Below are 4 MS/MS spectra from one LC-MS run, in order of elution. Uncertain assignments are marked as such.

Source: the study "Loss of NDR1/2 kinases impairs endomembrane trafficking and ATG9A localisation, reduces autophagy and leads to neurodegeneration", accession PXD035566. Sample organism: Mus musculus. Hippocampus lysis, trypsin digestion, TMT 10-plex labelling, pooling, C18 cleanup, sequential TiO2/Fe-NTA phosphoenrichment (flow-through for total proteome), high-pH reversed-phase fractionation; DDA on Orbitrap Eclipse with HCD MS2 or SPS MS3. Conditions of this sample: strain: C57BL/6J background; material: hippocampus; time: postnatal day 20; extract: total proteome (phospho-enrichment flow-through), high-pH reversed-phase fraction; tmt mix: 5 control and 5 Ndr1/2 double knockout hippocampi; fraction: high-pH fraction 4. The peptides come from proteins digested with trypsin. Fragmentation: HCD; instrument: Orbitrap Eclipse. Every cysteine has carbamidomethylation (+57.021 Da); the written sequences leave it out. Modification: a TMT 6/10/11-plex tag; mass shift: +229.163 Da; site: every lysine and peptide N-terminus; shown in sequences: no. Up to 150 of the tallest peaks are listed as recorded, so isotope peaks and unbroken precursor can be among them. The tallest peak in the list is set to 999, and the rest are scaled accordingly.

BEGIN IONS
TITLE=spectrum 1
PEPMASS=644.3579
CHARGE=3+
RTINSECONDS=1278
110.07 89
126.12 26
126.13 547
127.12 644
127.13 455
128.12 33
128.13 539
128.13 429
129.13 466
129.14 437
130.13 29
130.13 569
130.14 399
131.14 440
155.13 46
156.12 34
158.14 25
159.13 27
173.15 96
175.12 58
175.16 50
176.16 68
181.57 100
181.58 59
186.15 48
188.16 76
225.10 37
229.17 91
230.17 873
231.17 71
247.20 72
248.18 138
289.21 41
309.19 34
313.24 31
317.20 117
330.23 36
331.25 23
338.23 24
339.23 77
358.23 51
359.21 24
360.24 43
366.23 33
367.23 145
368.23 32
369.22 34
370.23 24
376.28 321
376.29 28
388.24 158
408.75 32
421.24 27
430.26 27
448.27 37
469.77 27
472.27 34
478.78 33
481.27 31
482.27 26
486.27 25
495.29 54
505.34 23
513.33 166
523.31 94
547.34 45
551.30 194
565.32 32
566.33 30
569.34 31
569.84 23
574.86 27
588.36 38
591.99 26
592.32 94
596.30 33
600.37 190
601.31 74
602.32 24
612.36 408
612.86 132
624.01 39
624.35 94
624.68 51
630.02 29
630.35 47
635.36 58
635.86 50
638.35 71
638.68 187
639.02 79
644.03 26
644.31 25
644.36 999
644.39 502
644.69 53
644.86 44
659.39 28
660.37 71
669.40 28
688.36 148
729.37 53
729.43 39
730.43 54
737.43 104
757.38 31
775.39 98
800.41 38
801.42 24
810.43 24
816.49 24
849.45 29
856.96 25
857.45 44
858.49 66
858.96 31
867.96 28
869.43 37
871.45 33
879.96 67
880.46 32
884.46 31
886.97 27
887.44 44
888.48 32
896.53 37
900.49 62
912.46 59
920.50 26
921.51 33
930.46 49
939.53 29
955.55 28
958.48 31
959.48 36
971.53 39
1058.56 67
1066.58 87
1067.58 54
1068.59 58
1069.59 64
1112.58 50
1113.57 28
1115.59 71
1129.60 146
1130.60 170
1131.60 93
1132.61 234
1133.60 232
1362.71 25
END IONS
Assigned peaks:
- reporter ion, 126.12
- reporter ion, 126.13
- reporter ion, 127.12
- reporter ion, 127.13
- reporter ion, 128.12
- reporter ion, 128.13
- reporter ion, 128.13
- reporter ion, 129.13
- reporter ion, 129.14
- reporter ion, 130.13
- reporter ion, 130.13
- reporter ion, 130.14
- reporter ion, 131.14
- y_1, 175.12
- cleaved tag, 230.17
- cleaved tag isotope, 231.17
- a_1, 330.23
- b_1, 358.23
- y_3, 369.22
- b_2, 472.27
- b_3, 601.31
- b_3 isotope, 602.32
- p-NH3+++, 638.35
- p-NH3+++ isotope, 638.68
- p-NH3+++ 2nd isotope, 639.02
- p+++, 644.03
- p+++ isotope, 644.36
- b_4, 729.37
- b_5, 800.41
- b_5 isotope, 801.42
- b_6-H2O, 869.43
- b_6, 887.44
- y_8-NH3, 955.55
- b_7, 958.48
- b_7 isotope, 959.48
Proposed peptide: QNEQASAPPPRRPPR with an M+1 precursor
Reliability: 0.90
Cleavages seen: 9 of 14; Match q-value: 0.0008; Taxon: Mus musculus

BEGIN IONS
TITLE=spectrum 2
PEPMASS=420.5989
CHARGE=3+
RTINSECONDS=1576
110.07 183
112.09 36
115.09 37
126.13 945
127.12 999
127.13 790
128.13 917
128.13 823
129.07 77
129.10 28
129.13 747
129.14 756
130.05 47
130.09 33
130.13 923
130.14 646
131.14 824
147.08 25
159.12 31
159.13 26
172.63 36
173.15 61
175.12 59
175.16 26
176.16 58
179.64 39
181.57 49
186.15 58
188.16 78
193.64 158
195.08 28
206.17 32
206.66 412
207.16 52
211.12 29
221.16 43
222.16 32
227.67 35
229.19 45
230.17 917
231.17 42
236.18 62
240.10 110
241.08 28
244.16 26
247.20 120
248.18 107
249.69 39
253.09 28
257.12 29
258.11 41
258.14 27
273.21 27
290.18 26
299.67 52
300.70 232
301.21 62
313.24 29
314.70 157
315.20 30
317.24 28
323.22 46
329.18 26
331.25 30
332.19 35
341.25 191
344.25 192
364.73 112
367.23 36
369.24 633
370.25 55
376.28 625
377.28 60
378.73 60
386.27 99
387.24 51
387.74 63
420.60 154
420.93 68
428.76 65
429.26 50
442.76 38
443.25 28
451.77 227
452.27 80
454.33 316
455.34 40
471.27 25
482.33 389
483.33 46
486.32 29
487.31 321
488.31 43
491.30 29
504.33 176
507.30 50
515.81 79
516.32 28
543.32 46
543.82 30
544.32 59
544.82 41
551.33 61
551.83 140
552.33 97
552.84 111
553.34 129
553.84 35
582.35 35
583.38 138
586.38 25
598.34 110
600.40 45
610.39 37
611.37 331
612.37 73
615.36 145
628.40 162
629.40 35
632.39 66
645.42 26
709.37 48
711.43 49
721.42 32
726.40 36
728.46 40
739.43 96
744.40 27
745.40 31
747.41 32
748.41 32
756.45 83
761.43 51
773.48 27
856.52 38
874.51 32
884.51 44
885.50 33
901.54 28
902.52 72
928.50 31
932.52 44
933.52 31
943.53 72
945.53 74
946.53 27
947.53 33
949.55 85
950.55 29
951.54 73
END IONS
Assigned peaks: no ion series assigned
Proposed peptide: no reliable match

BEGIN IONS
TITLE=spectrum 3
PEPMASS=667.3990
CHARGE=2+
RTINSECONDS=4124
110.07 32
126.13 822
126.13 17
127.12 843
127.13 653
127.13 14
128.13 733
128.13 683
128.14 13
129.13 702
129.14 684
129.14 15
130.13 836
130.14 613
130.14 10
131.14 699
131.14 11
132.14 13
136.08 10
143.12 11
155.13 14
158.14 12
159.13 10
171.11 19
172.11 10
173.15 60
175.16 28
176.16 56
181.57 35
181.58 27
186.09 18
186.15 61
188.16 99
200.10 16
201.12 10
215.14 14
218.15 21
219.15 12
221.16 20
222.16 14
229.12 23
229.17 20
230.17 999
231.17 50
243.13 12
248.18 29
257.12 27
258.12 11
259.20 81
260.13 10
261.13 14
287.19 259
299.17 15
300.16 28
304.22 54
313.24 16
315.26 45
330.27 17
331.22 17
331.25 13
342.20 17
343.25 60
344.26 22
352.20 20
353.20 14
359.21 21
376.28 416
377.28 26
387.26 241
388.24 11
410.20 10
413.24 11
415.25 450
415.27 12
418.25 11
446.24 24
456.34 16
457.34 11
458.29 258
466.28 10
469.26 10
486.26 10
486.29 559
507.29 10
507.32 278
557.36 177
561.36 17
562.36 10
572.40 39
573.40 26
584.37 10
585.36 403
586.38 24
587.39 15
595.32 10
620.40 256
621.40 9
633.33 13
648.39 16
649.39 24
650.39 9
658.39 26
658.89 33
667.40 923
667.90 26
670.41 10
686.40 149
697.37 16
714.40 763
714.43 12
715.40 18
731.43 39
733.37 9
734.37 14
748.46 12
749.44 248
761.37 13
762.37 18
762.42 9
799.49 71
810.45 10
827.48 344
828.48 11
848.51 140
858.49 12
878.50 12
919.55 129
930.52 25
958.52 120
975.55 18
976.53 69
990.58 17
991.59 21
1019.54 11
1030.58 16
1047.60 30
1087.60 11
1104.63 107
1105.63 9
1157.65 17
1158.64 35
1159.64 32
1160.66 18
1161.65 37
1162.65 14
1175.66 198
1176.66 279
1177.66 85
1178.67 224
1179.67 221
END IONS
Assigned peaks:
- reporter ion, 126.13
- reporter ion, 126.13
- reporter ion, 127.12
- reporter ion, 127.13
- reporter ion, 127.13
- reporter ion, 128.13
- reporter ion, 128.13
- reporter ion, 128.14
- reporter ion, 129.13
- reporter ion, 129.14
- reporter ion, 129.14
- reporter ion, 130.13
- reporter ion, 130.14
- reporter ion, 130.14
- reporter ion, 131.14
- reporter ion, 131.14
- reporter ion isotope, 132.14
- internal AV-CO, 143.12
- internal AV, 171.11
- internal QA-CO, 172.11
- internal QA, 200.10
- internal VE-CO, 201.12
- internal EL-CO, 215.14
- internal VE, 229.12
- cleaved tag, 230.17
- cleaved tag isotope, 231.17
- internal EL, 243.13
- a_1, 259.20
- b_1, 287.19
- internal QAV, 299.17
- internal AVE, 300.16
- internal VEL, 342.20
- y_1, 376.28
- y_1 isotope, 377.28
- a_2, 387.26
- internal AVEL, 413.24
- b_2, 415.25
- a_3, 458.29
- b_3-NH3, 469.26
- b_3, 486.29
- y_2, 507.32
- a_4, 557.36
- b_4, 585.36
- y_3, 620.40
- y_3 isotope, 621.40
- p-H2O++, 658.39
- p-NH3++, 658.89
- p++, 667.40
- p++ isotope, 667.90
- a_5, 686.40
- b_5-NH3, 697.37
- b_5, 714.40
- b_5 isotope, 715.40
- y_4-H2O, 731.43
- y_4, 749.44
- a_6, 799.49
- b_6-NH3, 810.45
- b_6, 827.48
- b_6 isotope, 828.48
- y_5, 848.51
- y_6, 919.55
- a_7, 930.52
- b_7, 958.52
- y_7-NH3, 1030.58
- y_7, 1047.60
Proposed peptide: GQAVELMK
Reliability: 0.99
Error: -0.5 ppm; Cleavages seen: 7 of 7; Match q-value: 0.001; Taxon: Mus musculus

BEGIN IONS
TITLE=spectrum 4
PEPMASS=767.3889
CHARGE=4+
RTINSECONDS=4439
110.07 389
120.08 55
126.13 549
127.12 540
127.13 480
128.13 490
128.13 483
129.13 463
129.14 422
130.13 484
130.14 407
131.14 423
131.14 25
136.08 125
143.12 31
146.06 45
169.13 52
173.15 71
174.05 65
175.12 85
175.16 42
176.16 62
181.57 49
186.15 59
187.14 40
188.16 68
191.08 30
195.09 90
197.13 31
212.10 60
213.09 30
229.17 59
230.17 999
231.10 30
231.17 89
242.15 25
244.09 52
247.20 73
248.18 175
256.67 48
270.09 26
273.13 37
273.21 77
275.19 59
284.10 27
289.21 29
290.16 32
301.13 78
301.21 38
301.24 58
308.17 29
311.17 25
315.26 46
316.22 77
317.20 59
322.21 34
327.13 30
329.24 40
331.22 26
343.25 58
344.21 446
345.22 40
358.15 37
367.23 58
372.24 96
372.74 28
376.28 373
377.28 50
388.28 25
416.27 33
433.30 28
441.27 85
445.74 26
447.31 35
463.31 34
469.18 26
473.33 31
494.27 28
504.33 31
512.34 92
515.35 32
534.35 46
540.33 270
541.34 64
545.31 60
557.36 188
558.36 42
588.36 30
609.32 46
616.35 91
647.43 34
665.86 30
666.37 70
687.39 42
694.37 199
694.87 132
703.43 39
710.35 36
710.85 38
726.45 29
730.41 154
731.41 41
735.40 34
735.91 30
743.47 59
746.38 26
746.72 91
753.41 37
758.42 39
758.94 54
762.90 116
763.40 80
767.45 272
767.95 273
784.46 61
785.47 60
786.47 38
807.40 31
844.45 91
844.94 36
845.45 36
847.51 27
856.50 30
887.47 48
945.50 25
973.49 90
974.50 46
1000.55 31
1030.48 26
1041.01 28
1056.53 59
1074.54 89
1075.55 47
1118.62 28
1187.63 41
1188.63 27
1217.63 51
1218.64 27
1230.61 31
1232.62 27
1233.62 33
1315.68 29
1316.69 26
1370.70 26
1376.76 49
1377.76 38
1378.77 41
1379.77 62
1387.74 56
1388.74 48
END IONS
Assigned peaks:
- imm(H), 110.07
- reporter ion, 126.13
- reporter ion, 127.12
- reporter ion, 127.13
- reporter ion, 128.13
- reporter ion, 128.13
- reporter ion, 129.13
- reporter ion, 129.14
- reporter ion, 130.13
- reporter ion, 130.14
- reporter ion, 131.14
- reporter ion, 131.14
- imm(Y), 136.08
- cleaved tag, 230.17
- cleaved tag isotope, 231.17
- y_5+++, 308.17
- a_1, 316.22
- y_3-NH3++, 322.21
- b_1, 344.21
- b_1 isotope, 345.22
- internal YHG, 358.15
- y_1, 376.28
- y_1 isotope, 377.28
- b_2, 441.27
- a_3, 512.34
- y_2-NH3, 515.35
- b_3, 540.33
- b_3 isotope, 541.34
- b_4, 730.41
- b_4 isotope, 731.41
- y_4-CH4SO, 743.47
- b_5, 844.45
- b_5 isotope, 845.45
- a_6, 945.50
- b_6, 973.49
- b_6 isotope, 974.50
- b_7-H2O, 1056.53
- b_7, 1074.54
- b_7 isotope, 1075.55
- b_8, 1187.63
- b_8 isotope, 1188.63
- y_8-CH4SO, 1217.63
- y_8-CH4SO isotope, 1218.64
- b_9, 1315.68
- b_9 isotope, 1316.69
- y_10-CH4SO, 1387.74
- y_10-CH4SO isotope, 1388.74
Proposed peptide: NPVW(+3.99)NETLQYHGITEEDM(+15.99)QRK
Reliability: 0.90
Error: -0.6 ppm; Cleavages seen: 11 of 20; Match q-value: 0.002; Taxon: Mus musculus